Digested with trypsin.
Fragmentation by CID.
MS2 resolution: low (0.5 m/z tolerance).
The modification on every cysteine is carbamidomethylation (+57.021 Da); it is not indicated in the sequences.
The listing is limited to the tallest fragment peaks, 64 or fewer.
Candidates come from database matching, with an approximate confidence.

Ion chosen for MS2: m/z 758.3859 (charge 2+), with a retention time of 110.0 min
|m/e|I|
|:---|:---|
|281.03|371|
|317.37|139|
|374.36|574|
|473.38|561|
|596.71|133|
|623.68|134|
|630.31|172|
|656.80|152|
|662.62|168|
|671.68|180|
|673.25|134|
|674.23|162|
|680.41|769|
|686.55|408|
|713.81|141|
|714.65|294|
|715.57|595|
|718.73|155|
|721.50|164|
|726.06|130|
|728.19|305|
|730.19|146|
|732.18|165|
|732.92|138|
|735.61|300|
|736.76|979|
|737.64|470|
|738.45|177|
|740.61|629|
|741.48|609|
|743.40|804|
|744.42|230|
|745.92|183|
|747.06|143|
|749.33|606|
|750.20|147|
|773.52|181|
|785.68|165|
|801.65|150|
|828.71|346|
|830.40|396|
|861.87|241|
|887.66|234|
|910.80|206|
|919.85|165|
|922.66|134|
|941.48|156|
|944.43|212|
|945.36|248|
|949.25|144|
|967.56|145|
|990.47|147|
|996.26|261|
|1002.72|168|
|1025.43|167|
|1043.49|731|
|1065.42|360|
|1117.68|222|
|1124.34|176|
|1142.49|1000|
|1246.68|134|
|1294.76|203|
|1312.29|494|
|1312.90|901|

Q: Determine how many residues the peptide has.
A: A total of 15 residues.

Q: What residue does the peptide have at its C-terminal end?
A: K (lysine).

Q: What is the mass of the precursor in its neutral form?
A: Using (m/z − 1.00728) × 2, the mass is 1514.757 Da.

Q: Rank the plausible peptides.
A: (carb)-IIEDDGGSNVVGLGK
How sure: 0.90
Close rivals: none

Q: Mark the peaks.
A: 317.37 [y3] | 374.36 [y4] | 473.38 [y5] | 680.41 [y14++] | 686.55 [y7] | 743.40 [b7] | 744.42 [b7 M+1] | 749.33 [prec-H2O++] | 773.52 [y8] | 830.40 [y9 or b8] | 887.66 [y10] | 944.43 [b9] | 1002.72 [y11] | 1025.43 [b10-H2O] | 1043.49 [b10] | 1117.68 [y12] | 1142.49 [b11] | 1246.68 [y13] | 1294.76 [b13-H2O] | 1312.90 [b13]

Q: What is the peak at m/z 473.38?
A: Assignment for m/z 473.38: y5, i.e. the last 5 residues (VGLGK), charge 1+.

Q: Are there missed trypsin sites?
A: The peptide contains none.

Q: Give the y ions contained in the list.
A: y3, y4, y5, y7, y8, y10, y11, y12, y13 and y14.

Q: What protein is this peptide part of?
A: Transcription elongation factor GreA (greA, P80240), residues 77 to 91.